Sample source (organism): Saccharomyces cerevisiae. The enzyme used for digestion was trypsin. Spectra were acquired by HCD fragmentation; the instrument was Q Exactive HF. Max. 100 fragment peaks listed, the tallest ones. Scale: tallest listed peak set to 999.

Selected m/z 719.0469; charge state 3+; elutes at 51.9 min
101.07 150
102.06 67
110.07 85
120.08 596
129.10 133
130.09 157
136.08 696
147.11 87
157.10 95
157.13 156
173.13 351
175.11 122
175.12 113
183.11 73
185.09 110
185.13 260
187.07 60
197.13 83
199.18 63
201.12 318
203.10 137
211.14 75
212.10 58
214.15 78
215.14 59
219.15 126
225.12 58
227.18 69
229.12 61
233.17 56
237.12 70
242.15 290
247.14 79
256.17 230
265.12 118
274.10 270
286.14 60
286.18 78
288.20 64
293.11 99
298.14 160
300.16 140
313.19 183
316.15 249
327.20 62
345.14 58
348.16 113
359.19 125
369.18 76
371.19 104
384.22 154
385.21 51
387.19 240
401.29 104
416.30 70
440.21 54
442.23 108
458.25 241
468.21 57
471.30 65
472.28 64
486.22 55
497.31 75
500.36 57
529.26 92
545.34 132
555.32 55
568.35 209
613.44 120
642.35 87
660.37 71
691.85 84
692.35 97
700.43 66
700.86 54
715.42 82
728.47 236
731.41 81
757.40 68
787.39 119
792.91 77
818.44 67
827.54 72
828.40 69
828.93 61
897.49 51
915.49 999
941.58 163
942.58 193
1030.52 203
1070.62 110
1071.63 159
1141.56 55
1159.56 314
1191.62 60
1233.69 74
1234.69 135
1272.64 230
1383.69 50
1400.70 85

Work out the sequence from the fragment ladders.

At charge 3+, a precursor m/z of 719.0469 gives a neutral mass of 2154.119 Da.

Beginning at water plus a proton (19.018), read the y ions from the C-terminus:
y1 147.11: +128.09 = K
y3 416.30: +269.19 = maybe L/I + R; order not shown
y4 545.34: +129.04 = E
y5 660.37: +115.03 = D
y6 731.41: +71.04 = A
y7 818.44: +87.03 = S
y8 915.49: +97.05 = P
y9 1030.52: +115.03 = D
y10 1159.56: +129.04 = E
y11 1272.64: +113.08 = L/I
y12 1400.70: +128.06 = Q
Mass difference, last y ion to MH+: 754.43 = an unresolved gap

The b ions, taken from the N-terminus, build up from a proton (1.007):
b2 201.12: +200.11 = maybe L/I + S, or T + V; order not shown
b3 316.15: +115.03 = D
b4 387.19: +71.04 = A
b ion 642.35: +255.16 = maybe R + V; order not shown

b 642.35 plus y 1400.70 differs from the neutral mass plus two protons by 113.08 = L/I

Together the steps give [gap 200.11]DA[gap 255.16]LQLEDPSADE[gap 269.19]K, with each open stretch written as its mass. L is written for L/I.

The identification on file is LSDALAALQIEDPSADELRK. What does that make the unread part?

LS accounts for the 200.11 gap (calc. 200.116).
LAA accounts for the 255.16 gap (calc. 255.158).
LR accounts for the 269.19 gap (calc. 269.185).
Its calculated mass is 2154.117 Da, and the precursor gives 2154.119.

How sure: confident
Identified fragments: 101.07 Q immonium, 102.06 E immonium, 129.10 y1-H2O+, 130.09 y1-NH3+, 147.11 y1+, 173.13 a2+, 183.11 b2-H2O+, 201.12 b2+, 256.17 int. ALA, 274.10 int. SDA, 298.14 b3-H2O+, 300.16 int. DAL, 313.19 int. ALQ, 316.15 b3+, 327.20 int. ALAA, 359.19 a4+, 369.18 b4-H2O+, 371.19 int. QIE, 384.22 int. AALQ, 387.19 b4+, 416.30 y3+, 458.25 y8++, 486.22 int. QIED, 545.34 y4+, 642.35 b7+, 660.37 y5+, 691.85 y12-H2O++, 692.35 y12-NH3++, 700.86 y12++, 731.41 y6+, 757.40 y13++, 792.91 y14++, 818.44 y7+, 897.49 y8-H2O+, 915.49 y8+, 1030.52 y9+, 1141.56 y10-H2O+, 1159.56 y10+, 1272.64 y11+, 1383.69 y12-NH3+, 1400.70 y12+